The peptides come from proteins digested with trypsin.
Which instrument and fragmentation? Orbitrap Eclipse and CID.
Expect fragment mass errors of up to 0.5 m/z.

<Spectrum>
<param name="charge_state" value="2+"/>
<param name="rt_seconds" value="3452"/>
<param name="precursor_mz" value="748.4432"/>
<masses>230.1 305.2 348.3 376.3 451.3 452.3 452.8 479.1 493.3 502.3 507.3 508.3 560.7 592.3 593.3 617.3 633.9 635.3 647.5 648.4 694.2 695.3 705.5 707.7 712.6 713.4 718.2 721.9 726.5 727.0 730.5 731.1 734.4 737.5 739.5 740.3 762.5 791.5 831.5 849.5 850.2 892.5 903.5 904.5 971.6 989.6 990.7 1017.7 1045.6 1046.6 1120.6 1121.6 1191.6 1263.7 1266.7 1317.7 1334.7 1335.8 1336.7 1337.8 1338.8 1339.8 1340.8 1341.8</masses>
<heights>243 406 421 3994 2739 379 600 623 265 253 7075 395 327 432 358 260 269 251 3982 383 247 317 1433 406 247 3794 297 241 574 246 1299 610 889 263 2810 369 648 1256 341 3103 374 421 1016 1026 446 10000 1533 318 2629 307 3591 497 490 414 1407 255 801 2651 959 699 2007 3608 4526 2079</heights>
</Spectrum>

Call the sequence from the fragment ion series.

The precursor appears at m/z 748.4432 with charge 2+; its neutral mass is 1494.872 Da.

Start at 19.018 (water plus a proton) and follow the y series from the C-terminus:
y1 451.3: +432.3 = K(+304.21)
y3 647.5: +196.2 = possibly P + V
y4 734.4: +86.9 = S
y5 791.5: +57.1 = G
y6 892.5: +101.0 = T
y7 989.6: +97.1 = P
y8 1120.6: +131.0 = M
What is left from the last y ion to MH+: 375.3 = A with the terminal +304.21

Starting from a proton (1.007), the b series reads from the N-terminus:
b1 376.3: +375.3 = A with the terminal +304.21
b2 507.3: +131.0 = M
b4 705.5: +198.2 = possibly P + T, or V + V
b5 762.5: +57.0 = G
b6 849.5: +87.0 = S
b8 1045.6: +196.1 = possibly P + V
MH+ less water exceeds the last b ion by 432.3, corresponding to K(+304.21)

Combined: (+304.21)-AMPTGS[196.1]K(+304.21). These steps give only the mass of each gap.

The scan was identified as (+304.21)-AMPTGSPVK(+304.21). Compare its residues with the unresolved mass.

196.1 = PV (calculated 196.121)
Calculated mass 1494.873 Da; observed 1494.872 Da.

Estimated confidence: 0.99
Assigned peaks:
989.6	y7
507.3	b2
376.3	b1
647.5	y3
1120.6	y8
849.5	b6
739.5	precursor-H2O++
451.3	y1
1045.6	b8
990.7	y7 iso1
705.5	b4
791.5	y5
734.4	y4
762.5	b5
1121.6	y8 iso1
971.6	y7-H2O
348.3	a1
892.5	y6
508.3	b2 iso1
648.4	y3 iso1
452.3	y1 iso1
831.5	b6-H2O
1017.7	a8
1046.6	b8 iso1